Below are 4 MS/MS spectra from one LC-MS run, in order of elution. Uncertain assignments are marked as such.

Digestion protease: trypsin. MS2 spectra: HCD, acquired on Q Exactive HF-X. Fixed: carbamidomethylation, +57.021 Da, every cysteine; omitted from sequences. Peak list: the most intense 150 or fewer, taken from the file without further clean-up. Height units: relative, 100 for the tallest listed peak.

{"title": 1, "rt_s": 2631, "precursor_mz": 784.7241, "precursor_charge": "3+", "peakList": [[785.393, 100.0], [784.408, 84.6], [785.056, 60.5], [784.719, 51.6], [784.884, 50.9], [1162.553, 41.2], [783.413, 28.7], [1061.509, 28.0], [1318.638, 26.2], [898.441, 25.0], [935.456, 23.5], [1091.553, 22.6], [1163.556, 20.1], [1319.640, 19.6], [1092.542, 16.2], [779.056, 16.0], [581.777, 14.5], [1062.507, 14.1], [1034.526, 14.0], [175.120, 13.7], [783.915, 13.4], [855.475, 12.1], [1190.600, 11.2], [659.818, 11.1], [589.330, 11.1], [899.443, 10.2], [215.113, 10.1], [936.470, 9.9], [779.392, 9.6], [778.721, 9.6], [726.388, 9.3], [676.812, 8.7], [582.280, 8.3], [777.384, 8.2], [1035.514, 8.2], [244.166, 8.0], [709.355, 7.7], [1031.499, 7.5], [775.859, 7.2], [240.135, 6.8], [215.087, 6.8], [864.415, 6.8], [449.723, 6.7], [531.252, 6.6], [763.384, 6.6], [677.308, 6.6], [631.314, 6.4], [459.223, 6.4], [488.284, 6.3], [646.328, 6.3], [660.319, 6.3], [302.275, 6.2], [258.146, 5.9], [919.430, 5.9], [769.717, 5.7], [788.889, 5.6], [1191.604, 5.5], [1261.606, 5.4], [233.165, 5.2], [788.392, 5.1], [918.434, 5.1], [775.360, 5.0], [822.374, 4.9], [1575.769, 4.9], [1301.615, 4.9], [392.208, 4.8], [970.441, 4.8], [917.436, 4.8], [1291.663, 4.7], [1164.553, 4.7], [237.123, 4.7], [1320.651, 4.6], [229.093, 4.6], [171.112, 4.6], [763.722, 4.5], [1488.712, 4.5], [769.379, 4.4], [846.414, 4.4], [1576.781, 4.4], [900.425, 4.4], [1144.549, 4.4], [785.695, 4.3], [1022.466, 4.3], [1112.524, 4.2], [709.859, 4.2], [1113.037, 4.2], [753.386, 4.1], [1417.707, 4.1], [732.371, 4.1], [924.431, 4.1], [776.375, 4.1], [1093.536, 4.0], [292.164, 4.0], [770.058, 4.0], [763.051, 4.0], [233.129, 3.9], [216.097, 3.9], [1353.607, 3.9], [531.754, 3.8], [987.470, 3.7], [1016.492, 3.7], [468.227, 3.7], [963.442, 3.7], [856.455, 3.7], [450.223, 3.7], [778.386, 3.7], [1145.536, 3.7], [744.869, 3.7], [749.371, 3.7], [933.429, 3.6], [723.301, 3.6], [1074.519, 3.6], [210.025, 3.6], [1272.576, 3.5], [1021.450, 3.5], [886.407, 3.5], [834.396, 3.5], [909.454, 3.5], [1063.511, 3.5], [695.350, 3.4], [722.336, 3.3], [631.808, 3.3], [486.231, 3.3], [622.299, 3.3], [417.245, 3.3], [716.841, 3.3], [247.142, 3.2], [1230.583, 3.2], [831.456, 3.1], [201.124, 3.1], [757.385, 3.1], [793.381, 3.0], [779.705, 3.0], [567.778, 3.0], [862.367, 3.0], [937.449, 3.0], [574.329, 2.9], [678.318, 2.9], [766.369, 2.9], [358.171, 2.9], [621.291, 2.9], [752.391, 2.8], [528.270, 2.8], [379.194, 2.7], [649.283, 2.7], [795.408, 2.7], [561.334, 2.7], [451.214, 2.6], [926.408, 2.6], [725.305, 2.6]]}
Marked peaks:
ion	m/z
parent³⁺ 13C2	785.393
parent³⁺ 13C	785.056
parent³⁺	784.719
y10	1162.553
y9	1061.509
y12	1318.638
y8	898.441
b9	935.456
b11	1091.553
y10 13C	1163.556
y12 13C	1319.640
parent-NH3³⁺	779.056
y10²⁺	581.777
y9 13C	1062.507
b10	1034.526
y1	175.120
b12	1190.600
y12²⁺	659.818
y5	589.330
y8 13C	899.443
parent-NH3³⁺ 13C	779.392
parent-H2O³⁺	778.721
y6	726.388
y10²⁺ 13C	582.280
b7	777.384
y13²⁺	709.355
internal-VSA-H2O	240.135
b8	864.415
y8²⁺	449.723
y9²⁺	531.252
y11²⁺	631.314
b9-H2O²⁺	459.223
y4	488.284
b13²⁺	646.328
y12²⁺ 13C	660.319
internal-VSA	258.146
b9-NH3 13C	919.430
y15²⁺ 13C	788.889
b12 13C	1191.604
y11	1261.606
y15²⁺	788.392
b9-NH3	918.434
y15	1575.769
y12-NH3	1301.615
y7²⁺	392.208
b9-H2O	917.436
b13	1291.663
y10 13C2	1164.553
y12 13C2	1320.651
internal-AV	171.112
y14	1488.712
b8-H2O	846.414
y15 13C	1576.781
y10-H2O	1144.549
y21²⁺	1112.524
y13²⁺ 13C	709.859
y13	1417.707
b18-NH3²⁺	924.431
b15-H2O²⁺	776.375
b2	292.164
internal-SQ	216.097
y9²⁺ 13C	531.754
y19²⁺	987.470
b20-NH3²⁺	1016.492
b9²⁺	468.227
y8²⁺ 13C	450.223
b7 13C	778.386
y10-NH3	1145.536
y14²⁺	744.869
b11-NH3	1074.519
y9 13C2	1063.511
y11-H2O²⁺	622.299
y3	417.245
internal-VT	201.124
y7-NH3	766.369
internal-GNVS	358.171
b3	379.194
Interpretation: KYSQGNVSAVGVTYDGHTALT(+27.99)R (confidence 0.85); or none of these (confidence 0.15)
Theoretical neutral mass: 2351.1506 Da
Measured neutral mass: 2351.150 Da

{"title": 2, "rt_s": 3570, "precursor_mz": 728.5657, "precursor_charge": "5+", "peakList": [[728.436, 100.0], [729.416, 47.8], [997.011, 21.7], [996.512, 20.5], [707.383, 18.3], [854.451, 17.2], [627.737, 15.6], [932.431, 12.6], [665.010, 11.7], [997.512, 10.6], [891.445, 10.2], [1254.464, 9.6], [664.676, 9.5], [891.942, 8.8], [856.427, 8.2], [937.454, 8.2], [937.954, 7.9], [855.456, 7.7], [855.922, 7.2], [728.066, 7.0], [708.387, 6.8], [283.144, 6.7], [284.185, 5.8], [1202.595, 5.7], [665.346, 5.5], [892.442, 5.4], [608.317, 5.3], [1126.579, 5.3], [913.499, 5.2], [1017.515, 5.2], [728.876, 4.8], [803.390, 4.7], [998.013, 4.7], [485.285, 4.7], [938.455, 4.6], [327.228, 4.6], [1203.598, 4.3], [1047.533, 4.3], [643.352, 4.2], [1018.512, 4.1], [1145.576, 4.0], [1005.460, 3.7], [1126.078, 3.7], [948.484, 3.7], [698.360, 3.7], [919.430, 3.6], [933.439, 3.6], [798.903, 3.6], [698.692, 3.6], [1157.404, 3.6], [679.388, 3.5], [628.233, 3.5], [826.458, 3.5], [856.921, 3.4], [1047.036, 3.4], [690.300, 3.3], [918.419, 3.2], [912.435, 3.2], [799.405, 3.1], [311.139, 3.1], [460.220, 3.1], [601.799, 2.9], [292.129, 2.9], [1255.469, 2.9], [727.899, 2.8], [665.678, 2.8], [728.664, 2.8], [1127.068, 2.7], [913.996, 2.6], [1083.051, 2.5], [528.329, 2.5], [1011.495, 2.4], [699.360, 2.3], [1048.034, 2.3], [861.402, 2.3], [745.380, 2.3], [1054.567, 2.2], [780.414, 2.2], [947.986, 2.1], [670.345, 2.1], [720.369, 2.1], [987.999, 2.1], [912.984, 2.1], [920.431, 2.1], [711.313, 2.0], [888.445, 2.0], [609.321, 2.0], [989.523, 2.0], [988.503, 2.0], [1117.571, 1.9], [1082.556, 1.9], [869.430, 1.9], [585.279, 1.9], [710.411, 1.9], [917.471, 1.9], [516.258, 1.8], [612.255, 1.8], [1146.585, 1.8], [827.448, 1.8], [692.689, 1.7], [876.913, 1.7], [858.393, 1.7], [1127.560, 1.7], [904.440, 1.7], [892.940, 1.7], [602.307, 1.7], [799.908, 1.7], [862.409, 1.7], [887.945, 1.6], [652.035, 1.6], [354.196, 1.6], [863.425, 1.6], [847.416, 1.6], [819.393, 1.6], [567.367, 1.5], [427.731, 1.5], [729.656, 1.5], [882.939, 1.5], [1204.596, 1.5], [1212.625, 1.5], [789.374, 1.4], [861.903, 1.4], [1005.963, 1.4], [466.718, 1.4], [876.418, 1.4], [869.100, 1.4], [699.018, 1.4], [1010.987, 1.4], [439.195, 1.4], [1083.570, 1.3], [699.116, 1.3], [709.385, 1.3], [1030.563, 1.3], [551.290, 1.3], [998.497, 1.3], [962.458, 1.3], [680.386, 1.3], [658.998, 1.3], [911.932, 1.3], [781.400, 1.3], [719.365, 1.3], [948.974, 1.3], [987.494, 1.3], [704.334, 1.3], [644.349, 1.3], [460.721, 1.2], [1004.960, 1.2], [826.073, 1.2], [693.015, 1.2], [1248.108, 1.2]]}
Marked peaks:
ion	m/z
y19²⁺ 13C	997.011
y19²⁺	996.512
b7	707.383
b8	854.451
y19³⁺ 13C	665.010
y19²⁺ 13C2	997.512
y17²⁺	891.445
y19³⁺	664.676
y17²⁺ 13C	891.942
y16²⁺ 13C	856.427
b8 13C	855.456
y16²⁺	855.922
b7 13C	708.387
internal-FY-CO	283.144
b11	1202.595
y19³⁺ 13C2	665.346
y17²⁺ 13C2	892.442
b6	608.317
y22²⁺ 13C	1126.579
b9	1017.515
y19²⁺ 13C3	998.013
b11 13C	1203.598
y20²⁺ 13C	1047.533
y6	643.352
b9 13C	1018.512
b10	1145.576
y22²⁺	1126.078
y18²⁺ 13C	948.484
y20³⁺	698.360
y15²⁺	798.903
y20³⁺ 13C	698.692
a7	679.388
a8	826.458
y16²⁺ 13C2	856.921
y20²⁺	1047.036
y15²⁺ 13C	799.405
internal-FY	311.139
b11²⁺	601.799
internal-YQ	292.129
y19³⁺ 13C3	665.678
y21²⁺ 13C	1083.051
y20²⁺ 13C2	1048.034
y7	780.414
y18²⁺	947.986
y19-NH3²⁺	987.999
b6 13C	609.321
a9	989.523
y19-NH3²⁺ 13C	988.503
y21²⁺	1082.556
y8	917.471
b10 13C	1146.585
y17²⁺ 13C3	892.940
b11²⁺ 13C	602.307
y15²⁺ 13C2	799.908
b7²⁺	354.196
y16-NH3²⁺	847.416
b8²⁺	427.731
y17-NH3²⁺	882.939
b11 13C2	1204.596
internal-FYQ	439.195
b7 13C2	709.385
y9	1030.563
b5	551.290
a7 13C	680.386
Interpretation: (+27.99)-RTPPAGVFYQGWSATPIANGSLGHDIHHPRGDAK (confidence 0.70); or none of these (confidence 0.30)
Measured neutral mass: 3637.792 Da

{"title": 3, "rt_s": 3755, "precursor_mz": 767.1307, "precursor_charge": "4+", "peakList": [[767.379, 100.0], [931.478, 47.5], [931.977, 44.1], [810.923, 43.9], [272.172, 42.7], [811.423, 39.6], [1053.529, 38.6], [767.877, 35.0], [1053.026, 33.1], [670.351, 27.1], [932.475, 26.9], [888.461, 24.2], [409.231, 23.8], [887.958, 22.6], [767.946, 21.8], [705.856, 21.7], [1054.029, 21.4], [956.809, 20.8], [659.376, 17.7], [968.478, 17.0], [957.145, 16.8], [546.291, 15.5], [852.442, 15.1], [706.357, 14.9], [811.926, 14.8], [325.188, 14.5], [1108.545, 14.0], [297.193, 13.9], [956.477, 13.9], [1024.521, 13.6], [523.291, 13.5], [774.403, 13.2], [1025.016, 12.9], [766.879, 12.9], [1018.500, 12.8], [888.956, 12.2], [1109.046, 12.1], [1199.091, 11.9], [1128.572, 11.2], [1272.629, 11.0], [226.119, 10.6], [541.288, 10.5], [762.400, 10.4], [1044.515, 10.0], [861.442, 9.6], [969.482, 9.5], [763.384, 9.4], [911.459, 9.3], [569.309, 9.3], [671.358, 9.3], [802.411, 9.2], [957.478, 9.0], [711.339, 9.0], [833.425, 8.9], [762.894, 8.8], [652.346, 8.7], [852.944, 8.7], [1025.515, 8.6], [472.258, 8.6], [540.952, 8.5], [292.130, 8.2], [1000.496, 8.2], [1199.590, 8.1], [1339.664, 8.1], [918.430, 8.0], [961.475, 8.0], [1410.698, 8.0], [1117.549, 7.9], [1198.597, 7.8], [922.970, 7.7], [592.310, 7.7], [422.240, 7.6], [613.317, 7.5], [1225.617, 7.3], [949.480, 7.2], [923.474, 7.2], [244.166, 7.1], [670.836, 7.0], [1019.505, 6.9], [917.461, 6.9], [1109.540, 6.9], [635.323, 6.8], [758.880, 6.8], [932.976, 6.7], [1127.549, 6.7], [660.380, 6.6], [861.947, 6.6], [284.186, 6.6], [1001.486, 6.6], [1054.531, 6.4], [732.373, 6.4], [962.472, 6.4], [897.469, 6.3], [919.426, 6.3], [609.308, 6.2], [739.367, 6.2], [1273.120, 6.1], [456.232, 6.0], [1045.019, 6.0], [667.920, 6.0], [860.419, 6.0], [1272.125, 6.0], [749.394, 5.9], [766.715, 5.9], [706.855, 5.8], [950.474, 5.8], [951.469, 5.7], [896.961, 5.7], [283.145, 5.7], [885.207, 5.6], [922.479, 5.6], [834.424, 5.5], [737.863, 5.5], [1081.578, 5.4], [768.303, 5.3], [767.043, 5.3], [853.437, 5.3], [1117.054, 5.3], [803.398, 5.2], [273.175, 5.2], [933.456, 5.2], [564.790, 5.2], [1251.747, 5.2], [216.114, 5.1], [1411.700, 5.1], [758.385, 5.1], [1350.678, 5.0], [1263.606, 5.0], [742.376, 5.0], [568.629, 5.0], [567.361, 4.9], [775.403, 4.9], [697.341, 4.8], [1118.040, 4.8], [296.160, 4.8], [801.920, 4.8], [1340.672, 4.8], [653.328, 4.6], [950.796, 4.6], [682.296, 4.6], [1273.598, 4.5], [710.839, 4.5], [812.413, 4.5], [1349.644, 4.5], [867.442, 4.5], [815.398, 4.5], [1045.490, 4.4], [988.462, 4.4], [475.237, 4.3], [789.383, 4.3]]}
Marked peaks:
ion	m/z
y18²⁺	931.478
y18²⁺ 13C	931.977
y15²⁺	810.923
y2	272.172
y15²⁺ 13C	811.423
y20²⁺ 13C	1053.529
y20²⁺	1053.026
b7	670.351
y18²⁺ 13C2	932.475
y17²⁺ 13C	888.461
y3	409.231
y17²⁺	887.958
y13²⁺	705.856
y20²⁺ 13C2	1054.029
y27³⁺ 13C	956.809
y5	659.376
y8	968.478
y27³⁺ 13C2	957.145
y4	546.291
y16²⁺	852.442
y13²⁺ 13C	706.357
y15²⁺ 13C2	811.926
internal-PAGV	325.188
y21-NH3²⁺	1108.545
y27³⁺	956.477
y19²⁺	1024.521
b6	523.291
y6	774.403
y19²⁺ 13C	1025.016
b10	1018.500
y17²⁺ 13C2	888.956
y21-NH3²⁺ 13C	1109.046
y22²⁺ 13C	1199.091
y23²⁺ 13C	1272.629
internal-PAG	226.119
y9²⁺	541.288
y14²⁺	762.400
y20-NH3²⁺	1044.515
y8 13C	969.482
y7	911.459
internal-PPAGVF	569.309
b7 13C	671.358
y15-NH3²⁺	802.411
y27³⁺ 13C3	957.478
b8	833.425
b7-H2O	652.346
y16²⁺ 13C	852.944
y19²⁺ 13C2	1025.515
internal-PAGVF	472.258
y15³⁺	540.952
internal-YQ	292.130
b10-H2O	1000.496
y22²⁺ 13C2	1199.590
y12	1339.664
b9	961.475
y13	1410.698
y21²⁺ 13C	1117.549
y22²⁺	1198.597
y18-NH3²⁺	922.970
y17³⁺	592.310
internal-PPAGV	422.240
y11²⁺	613.317
y11	1225.617
y18-NH3²⁺ 13C	923.474
b10 13C	1019.505
y21-NH3²⁺ 13C2	1109.540
internal-PAGVFY	635.323
y18²⁺ 13C3	932.976
y5 13C	660.380
b10-NH3	1001.486
y20²⁺ 13C3	1054.531
b9 13C	962.472
y23²⁺ 13C2	1273.120
y7²⁺	456.232
y20-NH3²⁺ 13C	1045.019
y23²⁺	1272.125
y13²⁺ 13C2	706.855
y18-H2O²⁺	922.479
b8 13C	834.424
y9	1081.578
y21²⁺	1117.054
y2 13C	273.175
y13 13C	1411.700
y23-NH3²⁺	1263.606
y16³⁺	568.629
y6 13C	775.403
y13-NH3²⁺	697.341
b3	296.160
y15-H2O²⁺	801.920
y12 13C	1340.672
b12-H2O	1273.598
b8-H2O	815.398
Interpretation: TPPAGVFYQGWSAT(-18.01)PIANGSLGHDIHHPR (confidence 0.80); or TPPAGVFYQGWS(-18.01)ATPIANGSLGHDIHHPR (confidence 0.10); or none of these (confidence 0.10)
Measured neutral mass: 3064.494 Da

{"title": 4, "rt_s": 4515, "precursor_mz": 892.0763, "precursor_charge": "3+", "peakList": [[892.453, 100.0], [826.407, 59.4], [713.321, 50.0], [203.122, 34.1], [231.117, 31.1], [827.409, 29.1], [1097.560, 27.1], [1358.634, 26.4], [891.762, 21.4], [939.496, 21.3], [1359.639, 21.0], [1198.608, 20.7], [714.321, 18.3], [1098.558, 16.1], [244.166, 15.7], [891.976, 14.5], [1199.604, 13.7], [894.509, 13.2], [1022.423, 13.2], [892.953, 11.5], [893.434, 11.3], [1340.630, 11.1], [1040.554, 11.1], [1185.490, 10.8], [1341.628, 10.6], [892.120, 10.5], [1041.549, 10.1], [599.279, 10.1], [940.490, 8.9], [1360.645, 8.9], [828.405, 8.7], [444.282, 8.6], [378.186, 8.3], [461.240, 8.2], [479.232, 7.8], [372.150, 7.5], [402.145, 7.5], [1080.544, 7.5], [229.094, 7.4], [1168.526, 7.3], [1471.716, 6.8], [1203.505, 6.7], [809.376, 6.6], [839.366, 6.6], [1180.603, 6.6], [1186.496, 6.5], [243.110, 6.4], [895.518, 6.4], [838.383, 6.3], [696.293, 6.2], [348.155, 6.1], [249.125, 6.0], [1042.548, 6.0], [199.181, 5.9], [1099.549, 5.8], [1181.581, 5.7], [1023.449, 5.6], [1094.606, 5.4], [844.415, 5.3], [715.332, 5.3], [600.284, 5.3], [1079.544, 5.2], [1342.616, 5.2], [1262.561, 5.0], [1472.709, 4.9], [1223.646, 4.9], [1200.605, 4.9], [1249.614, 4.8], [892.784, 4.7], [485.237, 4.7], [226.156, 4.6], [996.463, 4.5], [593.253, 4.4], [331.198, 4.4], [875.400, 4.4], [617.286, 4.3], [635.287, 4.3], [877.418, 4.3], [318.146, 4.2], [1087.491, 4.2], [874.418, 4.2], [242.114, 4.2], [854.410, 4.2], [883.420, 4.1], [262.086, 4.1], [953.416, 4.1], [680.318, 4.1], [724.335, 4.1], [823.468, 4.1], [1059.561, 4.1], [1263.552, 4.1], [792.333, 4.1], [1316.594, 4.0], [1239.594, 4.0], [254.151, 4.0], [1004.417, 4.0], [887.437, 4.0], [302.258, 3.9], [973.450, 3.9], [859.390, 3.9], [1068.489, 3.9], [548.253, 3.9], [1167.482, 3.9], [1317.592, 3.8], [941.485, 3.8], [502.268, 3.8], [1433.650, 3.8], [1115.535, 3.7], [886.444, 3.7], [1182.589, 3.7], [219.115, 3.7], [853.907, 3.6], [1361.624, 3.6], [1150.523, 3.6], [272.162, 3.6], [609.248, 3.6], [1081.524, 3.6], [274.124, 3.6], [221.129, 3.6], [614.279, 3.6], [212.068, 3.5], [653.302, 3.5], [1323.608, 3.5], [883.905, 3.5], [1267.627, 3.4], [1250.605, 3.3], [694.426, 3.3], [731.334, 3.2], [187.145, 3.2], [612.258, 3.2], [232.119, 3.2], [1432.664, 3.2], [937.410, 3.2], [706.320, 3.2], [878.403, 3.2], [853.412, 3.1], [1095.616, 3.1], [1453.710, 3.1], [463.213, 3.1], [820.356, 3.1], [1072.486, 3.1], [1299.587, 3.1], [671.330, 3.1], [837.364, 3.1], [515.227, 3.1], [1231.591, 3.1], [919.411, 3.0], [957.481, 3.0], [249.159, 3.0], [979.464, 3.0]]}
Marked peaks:
ion	m/z
y8	826.407
y7	713.321
a2	203.122
b2	231.117
y8 13C	827.409
y11	1097.560
y13	1358.634
y9	939.496
y13 13C	1359.639
y12	1198.608
y7 13C	714.321
y11 13C	1098.558
y2	244.166
y12 13C	1199.604
b11-H2O	1022.423
y13-H2O	1340.630
y10	1040.554
b12-H2O	1185.490
y13-H2O 13C	1341.628
y10 13C	1041.549
y6	599.279
y13 13C2	1360.645
y8 13C2	828.405
b3	378.186
y9-H2O²⁺	461.240
b4	479.232
y11-NH3	1080.544
y14	1471.716
b12	1203.505
y8-NH3	809.376
b8	839.366
y12-H2O	1180.603
b12-H2O 13C	1186.496
y7-NH3	696.293
y7-H2O²⁺	348.155
internal-FT	249.125
y10 13C2	1042.548
y12-NH3	1181.581
y6 13C	600.284
y11-H2O	1079.544
y14 13C	1472.709
y12 13C2	1200.605
y5-NH3	485.237
y2-H2O	226.156
y3	331.198
b6-H2O	635.287
internal-CT	262.086
b10	953.416
b7	724.335
b13	1316.594
internal-GTL-H2O	254.151
b5-H2O	548.253
b13 13C	1317.592
y5	502.268
y12-NH3 13C	1182.589
internal-GTL	272.162
internal-IC	274.124
internal-FT-CO	221.129
internal-NN(-17.03)	212.068
b6	653.302
b2 13C	232.119
b7-H2O	706.320
y14-H2O	1453.710
Interpretation: MVFTSSADGGSYICTGTLLNN(-17.03)GNSPK (confidence 0.40); or MVFTSSADGGSYICTGTLLNNGN(-17.03)SPK (confidence 0.30); or none of these (confidence 0.30)
Measured neutral mass: 2673.207 Da